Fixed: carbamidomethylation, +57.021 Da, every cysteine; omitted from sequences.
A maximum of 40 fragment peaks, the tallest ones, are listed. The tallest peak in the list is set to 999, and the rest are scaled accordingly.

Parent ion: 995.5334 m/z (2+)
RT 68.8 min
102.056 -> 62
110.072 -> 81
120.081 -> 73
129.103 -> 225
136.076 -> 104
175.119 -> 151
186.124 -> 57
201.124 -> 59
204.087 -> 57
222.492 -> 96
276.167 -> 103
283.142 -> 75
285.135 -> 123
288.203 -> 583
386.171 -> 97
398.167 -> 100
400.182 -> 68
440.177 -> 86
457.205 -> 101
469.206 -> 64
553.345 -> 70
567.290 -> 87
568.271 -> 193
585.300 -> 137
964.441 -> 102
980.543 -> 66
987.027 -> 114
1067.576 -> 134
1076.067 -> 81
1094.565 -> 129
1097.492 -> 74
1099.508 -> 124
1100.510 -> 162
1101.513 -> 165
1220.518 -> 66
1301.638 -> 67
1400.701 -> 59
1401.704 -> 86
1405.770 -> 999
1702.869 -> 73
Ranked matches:
1) VADNGKPQLSSLTYIDIR, 0.90
Modifications: none | Molecular formula: C87H144N24O29 | Precursor error: -0.4 ppm | Intensity explained: 56% | Bonds covered: 7 of 17 | Source protein: Protocadherin Fat 1 (FAT1, Q14517) | Position in protein: 3517-3534 | Measured neutral mass: 1989.052 Da | Order taken from the database: V1-N4, P7-L9, S11-D16
Marked peaks: 175.119 is y_1, 288.203 is y_2, 980.543 is y_8, 1067.576 is y_9, 1405.770 is y_12, 400.182 is b_4, 457.205 is b_5, 585.300 is b_6, 1702.869 is b_16, 440.177 is b_5-NH3, 567.290 is b_6-H2O, 568.271 is b_6-NH3, 987.027 is p-NH3 2+, 186.124 is GK internal, 201.124 is LS internal, 136.076 is immonium Y

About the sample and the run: The biological material was derived from Homo sapiens. Conditions of this sample: material: bladder tissue; method: LC-MS/MS, Q Exactive HF. Digest: trypsin. Precursor fragmentation: HCD.